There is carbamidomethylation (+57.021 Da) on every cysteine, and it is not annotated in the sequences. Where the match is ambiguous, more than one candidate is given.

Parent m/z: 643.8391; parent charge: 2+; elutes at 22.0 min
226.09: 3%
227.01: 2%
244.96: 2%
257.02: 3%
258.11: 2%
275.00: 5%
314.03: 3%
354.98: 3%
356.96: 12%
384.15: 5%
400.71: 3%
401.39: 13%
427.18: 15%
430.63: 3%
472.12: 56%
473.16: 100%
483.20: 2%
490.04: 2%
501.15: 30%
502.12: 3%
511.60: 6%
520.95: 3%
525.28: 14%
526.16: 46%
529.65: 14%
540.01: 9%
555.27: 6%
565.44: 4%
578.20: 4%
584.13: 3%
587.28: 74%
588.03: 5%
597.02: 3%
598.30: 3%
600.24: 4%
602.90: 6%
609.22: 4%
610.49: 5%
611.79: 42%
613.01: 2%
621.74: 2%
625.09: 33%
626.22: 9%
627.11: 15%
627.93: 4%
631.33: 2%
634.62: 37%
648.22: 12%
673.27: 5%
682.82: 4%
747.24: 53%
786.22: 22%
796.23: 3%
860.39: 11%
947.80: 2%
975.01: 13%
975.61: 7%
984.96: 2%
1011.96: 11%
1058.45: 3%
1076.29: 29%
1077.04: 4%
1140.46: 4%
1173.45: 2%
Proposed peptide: IPTDIVM(ox)PEQK (prob. 99%)
Chemical formula: C56H95N13O19S
Share of listed intensity explained: 41%
Bonds covered: 8 of 10
Residues the ladder does not order: T3-D4, P8-E9
Ions assigned: 257.02 y_2-H2O, 275.00 y_2, 427.18 b_4, 430.63 y_7++, 483.20 y_4-H2O, 501.15 y_4, 502.12 y_4 isotope, 529.65 y_9-H2O++, 540.01 b_5, 587.28 y_10++, 634.62 precursor-H2O++, 648.22 y_5, 747.24 y_6, 786.22 b_7, 860.39 y_7, 1058.45 y_9-H2O, 1076.29 y_9, 1140.46 b_10, 1173.45 y_10

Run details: Sampled organism(s): Trichococcus patagoniensis. Experimental condition: strain: DSM 18806T; material: cells; treatment: growth at 30 °C; extract: French press lysate, in-gel tryptic digest; fraction: gel slice d. The protease used was trypsin. Recorded with CID fragmentation (instrument: LTQ Orbitrap). Fragment m/z values are accurate only to about 0.5.